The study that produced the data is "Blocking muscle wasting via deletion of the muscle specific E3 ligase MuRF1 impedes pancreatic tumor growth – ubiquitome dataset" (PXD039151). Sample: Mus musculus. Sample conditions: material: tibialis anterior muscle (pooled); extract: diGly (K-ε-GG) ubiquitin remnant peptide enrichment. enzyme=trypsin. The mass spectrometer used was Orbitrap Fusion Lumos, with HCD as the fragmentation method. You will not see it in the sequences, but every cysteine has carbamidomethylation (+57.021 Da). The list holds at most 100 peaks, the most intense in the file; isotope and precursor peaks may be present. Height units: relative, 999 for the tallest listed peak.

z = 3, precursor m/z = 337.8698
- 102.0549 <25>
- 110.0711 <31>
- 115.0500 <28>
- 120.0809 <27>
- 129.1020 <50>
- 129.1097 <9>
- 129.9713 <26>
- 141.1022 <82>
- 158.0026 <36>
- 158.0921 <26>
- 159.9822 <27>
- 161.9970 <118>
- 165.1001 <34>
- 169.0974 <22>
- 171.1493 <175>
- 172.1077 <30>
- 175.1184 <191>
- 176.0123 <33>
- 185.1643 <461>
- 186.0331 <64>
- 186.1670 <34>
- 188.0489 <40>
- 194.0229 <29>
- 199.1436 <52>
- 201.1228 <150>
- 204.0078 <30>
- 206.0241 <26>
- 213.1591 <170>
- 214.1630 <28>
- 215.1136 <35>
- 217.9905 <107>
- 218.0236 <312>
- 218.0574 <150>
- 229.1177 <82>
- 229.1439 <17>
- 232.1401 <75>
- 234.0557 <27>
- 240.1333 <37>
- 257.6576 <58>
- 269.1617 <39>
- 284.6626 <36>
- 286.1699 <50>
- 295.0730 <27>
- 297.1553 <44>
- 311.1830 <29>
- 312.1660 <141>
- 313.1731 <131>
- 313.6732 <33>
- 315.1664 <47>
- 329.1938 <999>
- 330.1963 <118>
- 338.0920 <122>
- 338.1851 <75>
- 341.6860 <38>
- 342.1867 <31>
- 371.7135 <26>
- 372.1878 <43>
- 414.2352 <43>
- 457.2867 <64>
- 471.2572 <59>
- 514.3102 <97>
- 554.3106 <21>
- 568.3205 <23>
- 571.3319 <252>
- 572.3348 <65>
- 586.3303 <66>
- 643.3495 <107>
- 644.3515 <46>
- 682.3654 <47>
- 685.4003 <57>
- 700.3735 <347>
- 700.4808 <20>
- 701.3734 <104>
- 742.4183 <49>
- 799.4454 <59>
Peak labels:
y1: 175.1184
y2: 232.1401
y3: 329.1938
y3^2+: 165.1001
y4: 571.3319
y4^2+: 286.1699
y5: 700.3735
y6: 799.4454
b2: 213.1591
y1-17: 158.0921
y2-17: 215.1136
y3-18: 311.1830
y3-17: 312.1660
y4-17: 554.3106
y5-18: 682.3654
y5-18^2+: 341.6860
a2: 185.1643
internal-VV-28: 171.1493
internal-VV: 199.1436
internal-VE-28: 201.1228
internal-VE: 229.1177
internal-EK[GG]: 372.1878
internal-VEK[GG]: 471.2572
E immonium: 102.0549
a2 iso1: 186.1670
b2 iso1: 214.1630
y3 iso1: 330.1963
y5-18^2+ iso1: 342.1867
y4 iso1: 572.3348
y5 iso1: 701.3734
Best hit: IVVEK[GG]PGR
Confidence in the match: 99%
Other contenders: none
Calculated mass: 1010.5873 Da; Precursor mass error: +0.3 ppm; Explained intensity: 61%; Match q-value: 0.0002; Protein: Titin (Ttn, A2ASS6); Position in protein: 13039-13046; Taxon: Mus musculus; Residues the ladder does not order: I1-V2